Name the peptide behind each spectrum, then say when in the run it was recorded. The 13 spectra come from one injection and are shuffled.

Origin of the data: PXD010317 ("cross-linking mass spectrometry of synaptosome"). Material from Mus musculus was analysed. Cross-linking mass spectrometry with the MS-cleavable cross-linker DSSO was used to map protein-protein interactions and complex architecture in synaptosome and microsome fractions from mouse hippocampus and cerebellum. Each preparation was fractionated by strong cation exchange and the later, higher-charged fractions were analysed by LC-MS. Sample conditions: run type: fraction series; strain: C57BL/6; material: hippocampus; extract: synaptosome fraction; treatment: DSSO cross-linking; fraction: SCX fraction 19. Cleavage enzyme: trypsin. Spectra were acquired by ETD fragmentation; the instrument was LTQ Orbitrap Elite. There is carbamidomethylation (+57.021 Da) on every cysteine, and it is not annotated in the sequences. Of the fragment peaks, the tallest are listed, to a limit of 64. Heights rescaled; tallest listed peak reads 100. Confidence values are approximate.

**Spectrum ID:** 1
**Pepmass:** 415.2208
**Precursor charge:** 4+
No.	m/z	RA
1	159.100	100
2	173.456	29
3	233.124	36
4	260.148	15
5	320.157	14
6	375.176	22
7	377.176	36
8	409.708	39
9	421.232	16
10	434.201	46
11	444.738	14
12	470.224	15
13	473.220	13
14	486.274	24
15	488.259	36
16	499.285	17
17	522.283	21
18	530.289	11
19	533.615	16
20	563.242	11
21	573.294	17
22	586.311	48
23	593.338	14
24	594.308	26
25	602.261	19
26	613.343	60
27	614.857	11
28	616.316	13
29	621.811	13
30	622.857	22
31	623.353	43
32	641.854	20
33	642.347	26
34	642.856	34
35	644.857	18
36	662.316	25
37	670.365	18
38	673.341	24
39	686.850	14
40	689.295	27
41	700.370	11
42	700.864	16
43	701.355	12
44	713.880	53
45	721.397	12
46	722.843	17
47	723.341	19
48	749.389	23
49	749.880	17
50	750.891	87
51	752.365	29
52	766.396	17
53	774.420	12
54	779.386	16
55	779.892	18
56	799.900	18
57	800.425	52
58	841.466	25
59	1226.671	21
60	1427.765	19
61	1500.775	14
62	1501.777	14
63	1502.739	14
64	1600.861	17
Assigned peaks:
z1: 159.100
z2: 260.148
z3: 375.176
z4: 488.259
z5: 616.316
z7: 841.466
z7²⁺: 421.232
z8²⁺: 499.285
z10²⁺: 613.343
z11²⁺: 641.854
z12²⁺: 670.365
z13²⁺: 713.880
c2: 233.124
c3: 320.157
c4: 377.176
c5: 434.201
c6: 563.242
c7: 662.316
c8²⁺: 409.708
c10²⁺: 522.283
c11²⁺: 586.311
c12²⁺: 642.856
c13²⁺: 700.370
c14: 1500.775
c14²⁺: 750.891
z13+H: 1427.765
c14 isotope: 1501.777
Call: QSSGGEVRKPQLDTR
Posterior probability: 99%
Eluted at 36.6 min

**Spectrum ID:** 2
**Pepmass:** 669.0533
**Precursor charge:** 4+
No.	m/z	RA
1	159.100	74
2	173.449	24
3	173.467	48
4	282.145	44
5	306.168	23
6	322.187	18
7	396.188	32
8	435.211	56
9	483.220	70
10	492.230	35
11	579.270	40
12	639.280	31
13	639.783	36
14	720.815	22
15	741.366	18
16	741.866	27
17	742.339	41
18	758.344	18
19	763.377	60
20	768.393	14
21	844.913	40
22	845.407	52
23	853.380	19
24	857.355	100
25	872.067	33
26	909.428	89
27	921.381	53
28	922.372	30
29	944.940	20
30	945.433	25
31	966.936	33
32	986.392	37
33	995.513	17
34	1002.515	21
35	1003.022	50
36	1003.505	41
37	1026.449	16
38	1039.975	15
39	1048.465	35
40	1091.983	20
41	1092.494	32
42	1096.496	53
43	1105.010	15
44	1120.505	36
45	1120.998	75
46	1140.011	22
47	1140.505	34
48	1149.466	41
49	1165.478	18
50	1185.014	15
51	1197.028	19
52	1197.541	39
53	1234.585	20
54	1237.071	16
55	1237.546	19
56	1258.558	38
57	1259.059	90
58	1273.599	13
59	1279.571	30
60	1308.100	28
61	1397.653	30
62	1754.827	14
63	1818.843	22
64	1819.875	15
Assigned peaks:
y2: 322.187
y6: 758.344
y9: 1165.478
z1: 159.100
z2: 306.168
z3: 435.211
z4: 492.230
z5: 579.270
z6: 742.339
z7: 857.355
z8: 986.392
z9: 1149.466
z10²⁺: 639.280
z11²⁺: 720.815
z17²⁺: 1096.496
z18²⁺: 1140.011
z19²⁺: 1197.028
c2: 282.145
c3: 396.188
c4: 483.220
c7: 921.381
c10: 1234.585
c11: 1397.653
c12²⁺: 763.377
c13²⁺: 844.913
c14²⁺: 909.428
c15²⁺: 966.936
c16²⁺: 1048.465
c17²⁺: 1091.983
c18²⁺: 1120.505
c19²⁺: 1185.014
c20²⁺: 1258.558
z14+H: 1754.827
z10²⁺ isotope: 639.783
c13²⁺ isotope: 845.407
c17²⁺ isotope: 1092.494
c18²⁺ isotope: 1120.998
z18²⁺ isotope: 1140.505
c20²⁺ isotope: 1259.059
Call: TYNSDWHLVTYKYEDYSGEFR
Posterior probability: 99%
Eluted at 116.8 min

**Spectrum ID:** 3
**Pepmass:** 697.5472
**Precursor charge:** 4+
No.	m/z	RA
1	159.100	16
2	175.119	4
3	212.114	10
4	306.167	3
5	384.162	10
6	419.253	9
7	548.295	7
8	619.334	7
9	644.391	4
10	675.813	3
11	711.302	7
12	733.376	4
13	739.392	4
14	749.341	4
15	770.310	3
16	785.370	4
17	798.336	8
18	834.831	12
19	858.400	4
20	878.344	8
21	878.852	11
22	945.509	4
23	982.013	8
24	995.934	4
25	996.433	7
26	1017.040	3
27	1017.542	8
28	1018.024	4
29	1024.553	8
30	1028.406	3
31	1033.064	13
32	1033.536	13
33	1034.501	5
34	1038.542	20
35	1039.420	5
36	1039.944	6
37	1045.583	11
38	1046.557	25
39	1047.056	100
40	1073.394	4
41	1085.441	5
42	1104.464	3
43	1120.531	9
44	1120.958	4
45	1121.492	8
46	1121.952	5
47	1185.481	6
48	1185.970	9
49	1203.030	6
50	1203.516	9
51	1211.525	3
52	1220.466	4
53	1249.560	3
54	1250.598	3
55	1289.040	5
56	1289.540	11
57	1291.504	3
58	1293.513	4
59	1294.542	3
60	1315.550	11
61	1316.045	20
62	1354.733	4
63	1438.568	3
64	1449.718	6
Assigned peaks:
y1: 175.119
z1: 159.100
z2: 306.167
z3: 419.253
z4: 548.295
z5: 619.334
z6: 733.376
z9: 1120.531
z10: 1249.560
z11²⁺: 675.813
z12²⁺: 749.341
z14²⁺: 858.400
z16²⁺: 995.934
z20²⁺: 1203.030
z22²⁺: 1289.040
c2: 212.114
c4: 384.162
c7: 711.302
c8: 798.336
c10: 1073.394
c11: 1220.466
c12: 1291.504
c13: 1438.568
c14²⁺: 770.310
c15²⁺: 834.831
c16²⁺: 878.344
c18²⁺: 1028.406
c19²⁺: 1085.441
c20²⁺: 1120.958
c21²⁺: 1185.481
c23²⁺: 1315.550
z8+H: 1034.501
c16²⁺ isotope: 878.852
z16²⁺ isotope: 996.433
z22²⁺ isotope: 1289.540
c23²⁺ isotope: 1316.045
Call: GHDGTPESDCFAFTESHYNAELFR
Posterior probability: 99%
Eluted at 115.9 min

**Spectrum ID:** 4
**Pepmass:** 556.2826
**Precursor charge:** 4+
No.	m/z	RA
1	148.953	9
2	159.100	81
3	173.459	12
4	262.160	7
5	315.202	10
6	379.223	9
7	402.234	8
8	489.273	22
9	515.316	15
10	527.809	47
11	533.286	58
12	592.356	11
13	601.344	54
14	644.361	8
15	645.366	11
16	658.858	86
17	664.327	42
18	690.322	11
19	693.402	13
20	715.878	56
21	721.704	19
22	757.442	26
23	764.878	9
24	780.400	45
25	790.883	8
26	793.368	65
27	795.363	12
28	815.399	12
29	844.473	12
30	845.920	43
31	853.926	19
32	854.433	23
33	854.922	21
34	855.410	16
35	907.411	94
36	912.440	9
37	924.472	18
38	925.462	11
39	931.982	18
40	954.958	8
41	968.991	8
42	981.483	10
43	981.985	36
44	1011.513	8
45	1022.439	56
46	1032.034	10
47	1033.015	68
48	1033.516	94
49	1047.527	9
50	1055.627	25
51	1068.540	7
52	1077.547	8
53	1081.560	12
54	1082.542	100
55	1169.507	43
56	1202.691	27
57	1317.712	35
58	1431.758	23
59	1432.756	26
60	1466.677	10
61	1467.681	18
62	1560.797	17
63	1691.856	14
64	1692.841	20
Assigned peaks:
z1: 159.100
z2: 315.202
z3: 402.234
z4: 515.316
z5: 644.361
z6: 757.442
z6²⁺: 379.223
z7: 844.473
z9²⁺: 527.809
z10²⁺: 601.344
z11²⁺: 658.858
z12²⁺: 715.878
z13²⁺: 780.400
z14²⁺: 845.920
z16²⁺: 981.483
c2: 262.160
c4: 533.286
c5: 664.327
c6: 793.368
c7: 907.411
c8: 1022.439
c9: 1169.507
c11²⁺: 690.322
c12: 1466.677
c16²⁺: 954.958
c17²⁺: 1033.015
z5+H: 645.366
z9+H: 1055.627
z10+H: 1202.691
z11+H: 1317.712
z12+H: 1431.758
z13+H: 1560.797
c17²⁺ isotope: 1033.516
z12+H isotope: 1432.756
c12 isotope: 1467.681
Call: IMDRMENDFLPSLELSRR
Posterior probability: 99%
Eluted at 121.3 min

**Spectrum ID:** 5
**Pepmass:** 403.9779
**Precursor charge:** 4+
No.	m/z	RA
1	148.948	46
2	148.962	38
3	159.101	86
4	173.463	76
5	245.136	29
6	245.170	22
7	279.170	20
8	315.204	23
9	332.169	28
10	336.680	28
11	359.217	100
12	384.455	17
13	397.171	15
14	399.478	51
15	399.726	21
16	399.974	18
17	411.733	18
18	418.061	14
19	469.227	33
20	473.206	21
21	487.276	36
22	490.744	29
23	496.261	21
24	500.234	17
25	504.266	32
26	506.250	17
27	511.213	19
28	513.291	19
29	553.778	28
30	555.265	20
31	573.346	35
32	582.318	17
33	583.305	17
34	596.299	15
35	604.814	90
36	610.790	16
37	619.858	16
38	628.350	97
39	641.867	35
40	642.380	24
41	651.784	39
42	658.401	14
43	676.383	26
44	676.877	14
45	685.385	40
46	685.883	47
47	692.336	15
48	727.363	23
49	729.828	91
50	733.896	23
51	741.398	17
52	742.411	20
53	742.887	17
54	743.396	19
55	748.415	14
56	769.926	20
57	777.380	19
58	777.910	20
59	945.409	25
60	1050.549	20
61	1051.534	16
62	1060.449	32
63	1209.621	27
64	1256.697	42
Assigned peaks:
z2: 245.136
z3: 332.169
z4: 469.227
z5: 582.318
z12²⁺: 628.350
c2: 245.170
c3: 359.217
c8²⁺: 411.733
c11²⁺: 573.346
c12²⁺: 641.867
c13²⁺: 685.385
c14²⁺: 742.411
z12+H: 1256.697
c13²⁺ isotope: 685.883
Call: RANAPPTPLPLHSNK
Posterior probability: 99%
Eluted at 53.8 min

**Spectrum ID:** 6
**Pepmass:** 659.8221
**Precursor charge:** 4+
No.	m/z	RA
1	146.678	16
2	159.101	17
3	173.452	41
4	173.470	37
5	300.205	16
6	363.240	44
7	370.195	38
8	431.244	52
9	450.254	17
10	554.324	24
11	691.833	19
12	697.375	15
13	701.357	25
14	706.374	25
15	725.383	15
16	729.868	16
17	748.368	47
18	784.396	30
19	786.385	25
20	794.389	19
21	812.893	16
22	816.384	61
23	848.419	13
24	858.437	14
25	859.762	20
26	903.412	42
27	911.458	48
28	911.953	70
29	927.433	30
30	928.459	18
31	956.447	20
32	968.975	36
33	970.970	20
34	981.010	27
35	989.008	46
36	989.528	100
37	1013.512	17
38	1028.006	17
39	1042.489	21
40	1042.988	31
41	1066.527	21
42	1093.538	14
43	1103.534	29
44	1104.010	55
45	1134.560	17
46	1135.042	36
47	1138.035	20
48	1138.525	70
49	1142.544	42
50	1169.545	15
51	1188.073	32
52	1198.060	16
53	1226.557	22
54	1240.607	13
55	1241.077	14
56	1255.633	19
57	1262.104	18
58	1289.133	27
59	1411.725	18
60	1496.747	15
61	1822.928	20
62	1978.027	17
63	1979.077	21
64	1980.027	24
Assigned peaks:
z1: 159.101
z3: 370.195
z5: 554.324
z6: 701.357
z7: 816.384
z8: 903.412
z10: 1226.557
z11²⁺: 691.833
z12²⁺: 748.368
z13²⁺: 812.893
z14²⁺: 848.419
z16²⁺: 927.433
z17²⁺: 970.970
z20²⁺: 1138.035
c3: 363.240
c6: 697.375
c7: 784.396
c10: 1013.512
c11: 1142.544
c12: 1255.633
c13: 1411.725
c13²⁺: 706.374
c16²⁺: 911.458
c17²⁺: 968.975
c18²⁺: 1042.489
c20²⁺: 1134.560
z12+H: 1496.747
c16²⁺ isotope: 911.953
c18²⁺ isotope: 1042.988
Call: VFVGYNSTGAELRHWSDM(ox)LANPR
Posterior probability: 99%
Eluted at 119.5 min

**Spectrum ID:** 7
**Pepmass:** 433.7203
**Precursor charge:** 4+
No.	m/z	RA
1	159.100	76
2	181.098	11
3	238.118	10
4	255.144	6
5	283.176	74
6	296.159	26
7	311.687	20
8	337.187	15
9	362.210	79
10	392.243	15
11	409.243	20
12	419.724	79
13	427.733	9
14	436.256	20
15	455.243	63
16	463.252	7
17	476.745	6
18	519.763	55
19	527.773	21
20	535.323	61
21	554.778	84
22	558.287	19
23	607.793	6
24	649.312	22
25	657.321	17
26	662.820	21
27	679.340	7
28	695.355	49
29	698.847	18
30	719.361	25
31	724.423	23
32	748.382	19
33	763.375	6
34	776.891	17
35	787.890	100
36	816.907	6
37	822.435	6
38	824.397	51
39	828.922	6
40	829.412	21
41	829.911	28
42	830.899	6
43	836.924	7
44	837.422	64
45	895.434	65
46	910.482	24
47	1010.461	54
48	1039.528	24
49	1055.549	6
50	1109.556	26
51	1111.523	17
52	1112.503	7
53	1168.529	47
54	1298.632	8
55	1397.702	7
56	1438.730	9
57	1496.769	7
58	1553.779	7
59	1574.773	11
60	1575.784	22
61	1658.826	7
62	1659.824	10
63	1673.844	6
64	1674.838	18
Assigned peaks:
z1: 159.100
z2: 296.159
z3: 409.243
z4²⁺: 283.176
z5²⁺: 311.687
z6²⁺: 362.210
z7²⁺: 419.724
z8²⁺: 455.243
z9²⁺: 519.763
z11²⁺: 649.312
z12²⁺: 698.847
z13²⁺: 748.382
z14²⁺: 776.891
c1: 181.098
c2: 238.118
c3: 337.187
c4: 436.256
c5: 535.323
c6: 695.355
c7: 824.397
c8: 895.434
c9: 1010.461
c11: 1168.529
c12²⁺: 662.820
c13²⁺: 719.361
c14: 1574.773
c14²⁺: 787.890
z6+H: 724.423
z8+H: 910.482
z9+H: 1039.528
z11+H: 1298.632
z12+H: 1397.702
z13+H: 1496.769
z14+H: 1553.779
Call: YGVVVCEADTGRIHR
Posterior probability: 99%
Eluted at 64.9 min

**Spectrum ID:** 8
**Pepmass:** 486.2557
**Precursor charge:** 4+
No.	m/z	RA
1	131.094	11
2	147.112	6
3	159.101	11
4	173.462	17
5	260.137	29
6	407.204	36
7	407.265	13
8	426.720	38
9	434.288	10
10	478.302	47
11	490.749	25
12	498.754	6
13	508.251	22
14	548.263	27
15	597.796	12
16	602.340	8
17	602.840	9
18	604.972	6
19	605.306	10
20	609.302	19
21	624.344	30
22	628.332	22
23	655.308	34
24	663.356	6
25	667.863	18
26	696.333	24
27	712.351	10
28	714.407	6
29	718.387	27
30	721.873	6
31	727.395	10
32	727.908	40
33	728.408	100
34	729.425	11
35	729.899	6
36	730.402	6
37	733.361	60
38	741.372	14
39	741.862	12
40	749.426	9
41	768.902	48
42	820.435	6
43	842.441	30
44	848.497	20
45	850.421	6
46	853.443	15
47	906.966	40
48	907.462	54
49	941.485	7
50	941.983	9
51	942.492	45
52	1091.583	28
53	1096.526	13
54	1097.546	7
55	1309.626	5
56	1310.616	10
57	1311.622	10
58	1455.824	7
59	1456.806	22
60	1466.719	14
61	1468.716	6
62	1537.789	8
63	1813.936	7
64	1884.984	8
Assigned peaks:
y1: 147.112
y6: 712.351
z1: 131.094
z2: 260.137
z3: 407.204
z4: 508.251
z5: 609.302
z6: 696.333
z7²⁺: 426.720
z8²⁺: 490.749
z9²⁺: 548.263
z10²⁺: 597.796
z11: 1309.626
z11²⁺: 655.308
z12²⁺: 733.361
z14²⁺: 850.421
c3: 407.265
c4: 478.302
c6: 749.426
c7: 848.497
c9: 1091.583
c10²⁺: 624.344
c11²⁺: 667.863
c12²⁺: 718.387
c13²⁺: 768.902
c14²⁺: 842.441
c15²⁺: 906.966
c15³⁺: 604.972
z7+H: 853.443
z9+H: 1096.526
z11+H: 1310.616
z12+H: 1466.719
c15³⁺ isotope: 605.306
c15²⁺ isotope: 907.462
z11+H isotope: 1311.622
Call: ILYARDVDQRSTTFEK
Posterior probability: 99%
Eluted at 69.1 min

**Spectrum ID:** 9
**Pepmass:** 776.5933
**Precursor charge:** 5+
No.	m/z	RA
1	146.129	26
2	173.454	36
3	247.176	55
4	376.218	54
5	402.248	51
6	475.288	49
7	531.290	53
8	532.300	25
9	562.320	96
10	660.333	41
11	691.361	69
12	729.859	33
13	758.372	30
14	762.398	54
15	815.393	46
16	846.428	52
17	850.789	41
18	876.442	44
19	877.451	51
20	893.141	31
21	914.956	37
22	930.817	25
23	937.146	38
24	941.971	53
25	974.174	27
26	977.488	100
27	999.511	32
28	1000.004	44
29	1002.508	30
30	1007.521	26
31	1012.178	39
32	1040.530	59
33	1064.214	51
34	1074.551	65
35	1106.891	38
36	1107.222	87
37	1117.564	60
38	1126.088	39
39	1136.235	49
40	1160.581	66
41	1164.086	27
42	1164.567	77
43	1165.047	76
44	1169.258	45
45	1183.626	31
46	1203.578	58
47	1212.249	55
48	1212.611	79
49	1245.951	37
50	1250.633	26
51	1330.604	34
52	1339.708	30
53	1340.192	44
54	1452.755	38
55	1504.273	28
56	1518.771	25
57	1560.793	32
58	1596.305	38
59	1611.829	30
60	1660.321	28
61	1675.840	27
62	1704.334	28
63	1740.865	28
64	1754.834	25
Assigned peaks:
z4: 402.248
z5: 531.290
z6: 660.333
z8: 846.428
z12: 1330.604
z13²⁺: 729.859
z14²⁺: 758.372
z15²⁺: 815.393
z19²⁺: 999.511
z31³⁺: 1106.891
c1: 146.129
c2: 247.176
c3: 376.218
c4: 475.288
c5: 562.320
c6: 691.361
c7: 762.398
c8: 876.442
c9: 977.488
c11: 1203.578
c16²⁺: 877.451
c17²⁺: 941.971
c21²⁺: 1126.088
c24³⁺: 850.789
c25²⁺: 1340.192
c28³⁺: 1012.178
c35³⁺: 1250.633
z5+H: 532.300
z19²⁺ isotope: 1000.004
z31³⁺ isotope: 1107.222
Call: KTEVSEANTEPEPVKPEGLVVNGKEEEPSVEEALSK
Posterior probability: 99%
Eluted at 93.6 min

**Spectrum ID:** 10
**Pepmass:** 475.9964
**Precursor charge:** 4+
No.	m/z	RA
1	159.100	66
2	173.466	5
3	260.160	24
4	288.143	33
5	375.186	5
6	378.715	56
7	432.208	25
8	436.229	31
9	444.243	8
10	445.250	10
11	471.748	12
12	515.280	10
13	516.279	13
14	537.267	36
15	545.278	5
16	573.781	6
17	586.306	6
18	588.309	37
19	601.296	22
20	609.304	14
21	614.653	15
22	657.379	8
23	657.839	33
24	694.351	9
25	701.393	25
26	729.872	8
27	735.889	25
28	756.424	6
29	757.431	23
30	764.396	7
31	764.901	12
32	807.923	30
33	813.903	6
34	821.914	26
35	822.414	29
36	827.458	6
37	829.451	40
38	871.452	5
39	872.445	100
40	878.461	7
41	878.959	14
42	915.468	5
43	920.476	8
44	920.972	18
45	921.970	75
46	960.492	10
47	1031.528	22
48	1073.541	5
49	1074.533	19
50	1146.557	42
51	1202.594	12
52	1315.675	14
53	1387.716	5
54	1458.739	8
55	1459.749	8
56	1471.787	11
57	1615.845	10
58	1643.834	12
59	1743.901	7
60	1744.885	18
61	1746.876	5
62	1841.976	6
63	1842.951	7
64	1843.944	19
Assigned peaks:
z1: 159.100
z2: 288.143
z3: 444.243
z4: 515.280
z6: 756.424
z6²⁺: 378.715
z7: 871.452
z7²⁺: 436.229
z8²⁺: 471.748
z9²⁺: 537.267
z10²⁺: 601.296
z11²⁺: 657.839
z12²⁺: 735.889
z13²⁺: 764.396
z14²⁺: 821.914
z15²⁺: 878.461
c2: 260.160
c3: 375.186
c4: 432.208
c5: 588.309
c6: 701.393
c7: 829.451
c8: 960.492
c9: 1031.528
c10: 1146.557
c10²⁺: 573.781
c12²⁺: 694.351
c13: 1458.739
c13²⁺: 729.872
c14²⁺: 807.923
c15²⁺: 872.445
z3+H: 445.250
z6+H: 757.431
z9+H: 1074.533
z10+H: 1202.594
z11+H: 1315.675
z12+H: 1471.787
z14+H: 1643.834
z13²⁺ isotope: 764.901
z14²⁺ isotope: 822.414
c13 isotope: 1459.749
Call: ELDGRLQMADQIARER
Posterior probability: 99%
Eluted at 85.5 min

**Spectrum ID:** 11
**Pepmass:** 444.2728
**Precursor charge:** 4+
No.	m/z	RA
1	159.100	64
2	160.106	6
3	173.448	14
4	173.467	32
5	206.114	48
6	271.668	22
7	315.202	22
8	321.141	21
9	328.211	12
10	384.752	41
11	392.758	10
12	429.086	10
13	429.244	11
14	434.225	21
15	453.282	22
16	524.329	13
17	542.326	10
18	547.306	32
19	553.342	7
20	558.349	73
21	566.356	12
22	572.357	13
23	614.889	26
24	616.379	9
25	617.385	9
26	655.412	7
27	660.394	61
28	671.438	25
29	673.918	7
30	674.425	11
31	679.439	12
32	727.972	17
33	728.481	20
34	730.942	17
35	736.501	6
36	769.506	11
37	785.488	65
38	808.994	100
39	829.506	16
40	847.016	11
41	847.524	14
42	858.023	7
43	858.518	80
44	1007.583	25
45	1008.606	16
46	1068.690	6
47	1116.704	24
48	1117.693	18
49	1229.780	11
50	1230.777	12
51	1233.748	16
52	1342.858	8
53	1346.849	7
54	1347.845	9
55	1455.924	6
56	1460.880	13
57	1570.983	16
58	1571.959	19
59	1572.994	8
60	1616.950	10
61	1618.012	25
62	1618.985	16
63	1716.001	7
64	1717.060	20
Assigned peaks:
z1: 159.100
z2: 315.202
z3: 429.244
z4: 542.326
z4²⁺: 271.668
z5: 655.412
z5²⁺: 328.211
z6²⁺: 384.752
z7²⁺: 453.282
z9²⁺: 558.349
z10²⁺: 614.889
z11²⁺: 671.438
z12²⁺: 727.972
z13²⁺: 785.488
c2: 206.114
c3: 321.141
c4: 434.225
c5: 547.306
c6: 660.394
c9: 1007.583
c11: 1233.748
c11²⁺: 617.385
c12: 1346.849
c12²⁺: 673.918
c13: 1460.880
c13²⁺: 730.942
c14²⁺: 808.994
z6+H: 769.506
z9+H: 1116.704
z10+H: 1229.780
z11+H: 1342.858
z13+H: 1570.983
z1 isotope: 160.106
c12²⁺ isotope: 674.425
z10+H isotope: 1230.777
c12 isotope: 1347.845
Call: TSDIIILPHIILNRR
Posterior probability: 99%
Eluted at 122.1 min

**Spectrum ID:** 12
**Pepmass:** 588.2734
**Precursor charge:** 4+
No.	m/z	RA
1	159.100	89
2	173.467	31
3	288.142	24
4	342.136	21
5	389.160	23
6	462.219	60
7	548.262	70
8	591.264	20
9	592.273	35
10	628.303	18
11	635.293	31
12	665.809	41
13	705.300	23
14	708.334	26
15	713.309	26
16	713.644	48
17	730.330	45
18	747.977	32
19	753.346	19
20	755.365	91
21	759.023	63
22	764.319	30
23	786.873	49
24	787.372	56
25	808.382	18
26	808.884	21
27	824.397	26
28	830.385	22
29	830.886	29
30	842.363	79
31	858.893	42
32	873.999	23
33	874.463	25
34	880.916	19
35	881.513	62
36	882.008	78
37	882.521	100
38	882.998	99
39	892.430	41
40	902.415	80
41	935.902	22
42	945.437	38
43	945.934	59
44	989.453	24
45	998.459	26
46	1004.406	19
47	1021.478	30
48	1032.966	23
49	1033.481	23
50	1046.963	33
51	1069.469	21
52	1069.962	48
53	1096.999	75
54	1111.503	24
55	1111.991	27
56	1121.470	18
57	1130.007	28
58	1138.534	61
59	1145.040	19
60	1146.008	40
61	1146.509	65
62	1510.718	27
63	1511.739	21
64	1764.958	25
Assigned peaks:
y6: 708.334
z1: 159.100
z2: 288.142
z4: 548.262
z5: 635.293
z8: 892.430
z9: 1021.478
z13²⁺: 755.365
z15²⁺: 880.916
z16²⁺: 945.437
c4: 462.219
c5: 591.264
c6: 705.300
c7: 842.363
c8: 998.459
c10²⁺: 592.273
c11²⁺: 665.809
c12²⁺: 730.330
c13²⁺: 786.873
c14²⁺: 830.385
c15²⁺: 858.893
c16²⁺: 902.415
c19²⁺: 1096.999
c9-H: 1111.503
c13²⁺ isotope: 787.372
c14²⁺ isotope: 830.886
z16²⁺ isotope: 945.934
Call: LEDSENHRNAFEISGSM(ox)IER
Posterior probability: 99%
Eluted at 76.0 min

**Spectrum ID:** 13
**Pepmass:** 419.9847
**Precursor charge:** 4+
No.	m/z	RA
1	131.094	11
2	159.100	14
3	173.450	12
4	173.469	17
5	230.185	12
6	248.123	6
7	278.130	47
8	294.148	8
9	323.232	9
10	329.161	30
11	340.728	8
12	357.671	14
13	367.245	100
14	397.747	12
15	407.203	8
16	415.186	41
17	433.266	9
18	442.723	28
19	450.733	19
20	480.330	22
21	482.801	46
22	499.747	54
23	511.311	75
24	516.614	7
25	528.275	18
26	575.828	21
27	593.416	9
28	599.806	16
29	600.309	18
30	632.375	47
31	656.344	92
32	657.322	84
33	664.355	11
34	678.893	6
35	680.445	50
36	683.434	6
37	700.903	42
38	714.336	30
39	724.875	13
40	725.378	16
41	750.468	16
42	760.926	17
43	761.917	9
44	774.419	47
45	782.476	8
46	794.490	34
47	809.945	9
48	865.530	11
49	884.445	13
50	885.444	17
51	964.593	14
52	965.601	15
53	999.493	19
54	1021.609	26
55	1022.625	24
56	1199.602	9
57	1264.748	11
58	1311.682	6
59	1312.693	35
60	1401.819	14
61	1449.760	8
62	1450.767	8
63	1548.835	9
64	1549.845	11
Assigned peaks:
y2: 294.148
z1: 131.094
z2: 278.130
z3: 415.186
z4: 528.275
z5: 657.322
z5²⁺: 329.161
z6: 714.336
z6²⁺: 357.671
z7²⁺: 407.203
z8: 884.445
z8²⁺: 442.723
z9²⁺: 499.747
z11²⁺: 599.806
z12: 1311.682
z12²⁺: 656.344
z13²⁺: 724.875
c2: 230.185
c3: 367.245
c4: 480.330
c5: 593.416
c6: 680.445
c6²⁺: 340.728
c7: 794.490
c7²⁺: 397.747
c8: 865.530
c8²⁺: 433.266
c9: 964.593
c9²⁺: 482.801
c10: 1021.609
c10²⁺: 511.311
c11²⁺: 575.828
c12²⁺: 632.375
c13²⁺: 700.903
c14²⁺: 774.419
c14³⁺: 516.614
z8+H: 885.444
z9+H: 999.493
z11+H: 1199.602
z12+H: 1312.693
z13+H: 1449.760
z11²⁺ isotope: 600.309
z13²⁺ isotope: 725.378
c9 isotope: 965.601
z13+H isotope: 1450.767
Call: IVHILSNAVGEIHM(ox)K
Posterior probability: 99%
Eluted at 84.8 min